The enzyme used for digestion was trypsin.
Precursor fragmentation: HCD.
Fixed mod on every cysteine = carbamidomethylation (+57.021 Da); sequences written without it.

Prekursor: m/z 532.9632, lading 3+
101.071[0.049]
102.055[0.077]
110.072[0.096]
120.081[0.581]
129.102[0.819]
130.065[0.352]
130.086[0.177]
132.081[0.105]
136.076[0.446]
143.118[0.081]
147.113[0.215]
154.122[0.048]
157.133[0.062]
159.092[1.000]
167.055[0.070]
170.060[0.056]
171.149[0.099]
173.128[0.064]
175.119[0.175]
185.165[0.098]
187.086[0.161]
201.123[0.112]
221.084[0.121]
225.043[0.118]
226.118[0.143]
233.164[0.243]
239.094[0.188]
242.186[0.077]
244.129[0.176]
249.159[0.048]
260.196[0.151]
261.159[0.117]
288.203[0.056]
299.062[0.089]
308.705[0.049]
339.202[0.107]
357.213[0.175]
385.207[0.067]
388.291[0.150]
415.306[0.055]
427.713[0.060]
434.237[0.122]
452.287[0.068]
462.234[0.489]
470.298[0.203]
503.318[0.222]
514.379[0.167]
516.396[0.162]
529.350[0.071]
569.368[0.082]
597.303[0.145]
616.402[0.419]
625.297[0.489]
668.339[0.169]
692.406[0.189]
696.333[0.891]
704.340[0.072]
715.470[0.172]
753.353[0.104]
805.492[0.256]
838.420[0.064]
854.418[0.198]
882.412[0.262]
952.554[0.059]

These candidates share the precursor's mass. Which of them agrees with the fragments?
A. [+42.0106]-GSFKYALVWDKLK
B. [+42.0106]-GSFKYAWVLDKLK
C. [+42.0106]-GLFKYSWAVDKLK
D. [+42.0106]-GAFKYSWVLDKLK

B, [+42.0106]-GSFKYAWVLDKLK.

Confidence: confident, 99%
Labelled peaks: immonium W at 159.09, b6 at 696.33, y1-H2O at 129.10, immonium F at 120.08, b5 at 625.30, b4 at 462.23, immonium Y at 136.08, y5 at 616.40, b7 at 882.41, y4 at 503.32, y1 at 147.11, internal LDKL at 470.30, a7 at 854.42, y1-NH3 at 130.09, internal DK at 244.13, internal LDK at 357.21, y6 at 715.47, a6 at 668.34, y2 at 260.20, y3 at 388.29, a5 at 597.30, a4 at 434.24, y2-H2O at 242.19, y5^2+ at 308.71